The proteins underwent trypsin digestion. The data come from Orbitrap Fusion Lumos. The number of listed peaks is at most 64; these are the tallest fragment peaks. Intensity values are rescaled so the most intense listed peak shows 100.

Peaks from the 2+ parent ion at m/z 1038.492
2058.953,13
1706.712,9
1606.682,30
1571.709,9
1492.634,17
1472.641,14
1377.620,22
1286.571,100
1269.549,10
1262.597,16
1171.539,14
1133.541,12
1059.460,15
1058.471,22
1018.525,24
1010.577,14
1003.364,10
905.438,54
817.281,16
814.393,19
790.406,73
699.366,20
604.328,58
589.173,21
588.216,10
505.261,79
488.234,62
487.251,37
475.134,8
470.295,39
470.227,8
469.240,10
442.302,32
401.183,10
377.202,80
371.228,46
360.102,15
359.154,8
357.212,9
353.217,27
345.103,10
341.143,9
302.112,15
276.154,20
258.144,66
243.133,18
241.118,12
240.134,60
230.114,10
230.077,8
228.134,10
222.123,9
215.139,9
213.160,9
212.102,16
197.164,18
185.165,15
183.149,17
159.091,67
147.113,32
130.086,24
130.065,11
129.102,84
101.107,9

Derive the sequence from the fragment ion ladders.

The precursor's neutral mass is 2074.969 Da, given m/z 1038.492 and charge 2+.

y series | from C-terminus | start H2O + H+ (19.018):
y1 147.113: +128.095 = K
y2 276.154: +129.041 = E
y3 377.202: +101.048 = T
y4 505.261: +128.059 = Q
y5 604.328: +99.067 = V
y6 790.406: +186.078 = W
y7 905.438: +115.032 = D
y8 1018.525: +113.087 = L/I
y9 1133.541: +115.016 = D
y10 1262.597: +129.056 = E
y11 1377.620: +115.023 = D
y12 1492.634: +115.014 = D
y13 1606.682: +114.048 = N
Mass difference, last y ion to MH+: 469.29 = an unresolved gap

b series, reading in from the N-terminus, initial value a proton (1.007):
b2 258.144: +257.137 = tentatively E + K, or R + T, order unknown
b3 371.228: +113.084 = L/I
b4 470.295: +99.067 = V
b6 699.366: +229.071 = tentatively D + N, order unknown
b7 814.393: +115.027 = D
b9 1058.471: +244.078 = tentatively D + E, or M(+15.99) + P, order unknown
b10 1171.539: +113.068 = L/I
b11 1286.571: +115.032 = D
b12 1472.641: +186.070 = W
b13 1571.709: +99.068 = V

Result: (257.137 Da)LVNDDEDLDWVQTEK, incomplete where a mass is shown. Each L may be isoleucine.

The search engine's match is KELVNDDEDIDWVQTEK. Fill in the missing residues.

257.137: KE, 257.138 by calculation
The whole peptide comes to 2074.969 Da, against 2074.969 measured.

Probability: 99%
Peak identities: b11 1286.571 | y1-H2O 129.102 | y3 377.202 | y4 505.261 | y6 790.406 | imm(W) 159.091 | b2 258.144 | y4-NH3 488.234 | b2-H2O 240.134 | y5 604.328 | y7 905.438 | b3 371.228 | b4 470.295 | y4-H2O 487.251 | a4 442.302 | y1 147.113 | y13 1606.682 | b3-H2O 353.217 | y1-NH3 130.086 | y8 1018.525 | b9 1058.471 | y11 1377.620 | y2 276.154 | b6 699.366 | b7 814.393 | int. EL 243.133 | y12 1492.634 | int. QT-H2O 212.102 | y10 1262.597 | int. LV-CO 185.165 | int. DDE 360.102 | int. DW 302.112 | b12 1472.641 | b10 1171.539 | b2-NH3 241.118 | y9 1133.541 | int. DWV 401.183 | b11-NH3 1269.549 | int. NDD 345.103 | int. VQ 228.134 | int. QT 230.114 | a1 101.107 | int. LV 213.160 | b13 1571.709 | int. QTE-H2O 341.143 | int. EL-CO 215.139 | int. QTE 359.154 | int. ND 230.077